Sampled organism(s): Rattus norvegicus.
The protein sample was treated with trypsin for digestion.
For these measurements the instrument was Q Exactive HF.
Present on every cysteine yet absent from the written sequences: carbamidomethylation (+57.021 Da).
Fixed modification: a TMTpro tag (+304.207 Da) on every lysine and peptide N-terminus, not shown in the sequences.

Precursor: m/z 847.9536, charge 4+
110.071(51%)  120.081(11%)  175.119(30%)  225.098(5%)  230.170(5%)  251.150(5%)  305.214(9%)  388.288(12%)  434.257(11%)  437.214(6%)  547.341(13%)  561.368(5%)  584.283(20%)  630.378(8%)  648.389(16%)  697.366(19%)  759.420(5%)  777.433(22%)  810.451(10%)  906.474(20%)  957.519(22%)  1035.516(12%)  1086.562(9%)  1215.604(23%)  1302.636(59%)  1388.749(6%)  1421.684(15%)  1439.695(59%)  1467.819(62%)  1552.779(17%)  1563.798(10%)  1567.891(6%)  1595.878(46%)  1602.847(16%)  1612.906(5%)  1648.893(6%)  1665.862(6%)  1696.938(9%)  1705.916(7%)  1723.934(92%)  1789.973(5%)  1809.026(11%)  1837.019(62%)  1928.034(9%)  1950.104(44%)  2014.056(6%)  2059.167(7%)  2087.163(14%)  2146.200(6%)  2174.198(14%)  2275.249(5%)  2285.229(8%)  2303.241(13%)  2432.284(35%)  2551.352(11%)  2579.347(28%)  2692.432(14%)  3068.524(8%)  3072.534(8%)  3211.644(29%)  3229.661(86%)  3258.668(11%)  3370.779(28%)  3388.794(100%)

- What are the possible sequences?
  - ELTEEEKQQILHSEEFLIFFDR | 99%

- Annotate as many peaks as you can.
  {"175.119": "y1", "437.214": "y3", "584.283": "y4", "697.366": "y5", "810.451": "y6", "957.519": "y7", "1086.562": "y8", "1215.604": "y9", "1302.636": "y10", "1439.695": "y11", "1552.779": "y12", "1665.862": "y13", "434.257": "b1", "547.341": "b2", "648.389": "b3", "777.433": "b4", "906.474": "b5", "1035.516": "b6", "1467.819": "b7", "1595.878": "b8", "1723.934": "b9", "1837.019": "b10", "1950.104": "b11", "2087.163": "b12", "2174.198": "b13", "2303.241": "b14", "2432.284": "b15", "2579.347": "b16", "2692.432": "b17", "1421.684": "y11-18", "630.378": "b3-18", "759.420": "b4-18", "1705.916": "b9-18", "2285.229": "b14-18", "1567.891": "a8", "1809.026": "a10", "2059.167": "a12", "2146.200": "a13", "2275.249": "a14", "2551.352": "a16", "3388.794": "p", "225.098": "internal HS", "251.150": "internal LH", "561.368": "internal KQ", "110.071": "Imm-H", "120.081": "Imm-F", "305.214": "tag ion"}

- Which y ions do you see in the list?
  y1, y3, y4, y5, y6, y7, y8, y9, y10, y11, y12 and y13.